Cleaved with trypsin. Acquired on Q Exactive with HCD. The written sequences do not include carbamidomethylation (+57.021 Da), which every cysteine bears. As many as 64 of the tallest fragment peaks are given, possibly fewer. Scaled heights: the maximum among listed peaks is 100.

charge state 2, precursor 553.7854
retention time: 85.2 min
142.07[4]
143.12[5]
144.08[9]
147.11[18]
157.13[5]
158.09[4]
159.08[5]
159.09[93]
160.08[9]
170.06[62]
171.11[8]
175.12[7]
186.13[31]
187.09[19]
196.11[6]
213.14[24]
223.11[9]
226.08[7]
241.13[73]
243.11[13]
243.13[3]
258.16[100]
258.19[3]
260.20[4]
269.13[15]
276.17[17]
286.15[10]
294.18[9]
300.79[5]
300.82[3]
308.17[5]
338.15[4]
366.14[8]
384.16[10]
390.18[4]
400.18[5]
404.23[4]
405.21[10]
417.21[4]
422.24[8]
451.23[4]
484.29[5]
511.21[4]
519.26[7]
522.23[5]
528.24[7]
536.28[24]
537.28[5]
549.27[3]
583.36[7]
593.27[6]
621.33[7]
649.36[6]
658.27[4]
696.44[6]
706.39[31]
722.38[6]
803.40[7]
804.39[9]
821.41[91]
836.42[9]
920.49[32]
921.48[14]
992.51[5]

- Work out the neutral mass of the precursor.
  1105.556 Da, which is the difference m/z − 1.00728 multiplied by 2.

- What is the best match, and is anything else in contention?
  WVDGINQFK - 0.99

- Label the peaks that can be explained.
  258.16 = a_2, 159.09 = imm W, 821.41 = y_7, 920.49 = y_8, 706.39 = y_6, 536.28 = y_4, 147.11 = y_1, 243.11 = internal-NQ, 286.15 = b_2, 405.21 = y_3-NH3, 294.18 = y_2, 804.39 = y_7-NH3, 422.24 = y_3, 171.11 = internal-GI, 519.26 = y_4-NH3, 803.40 = y_7-H2O, 649.36 = y_5, 400.18 = internal-DGIN, 143.12 = internal-GI-CO, 390.18 = internal-NQF, 404.23 = y_3-H2O

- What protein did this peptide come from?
  Biphenyl hydrolase like (Bphl, F7FBS0), residues 209 to 217.

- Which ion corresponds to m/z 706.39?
  It is y_6 at m/z 706.39: the last 6 residues (GINQFK), charge 1+.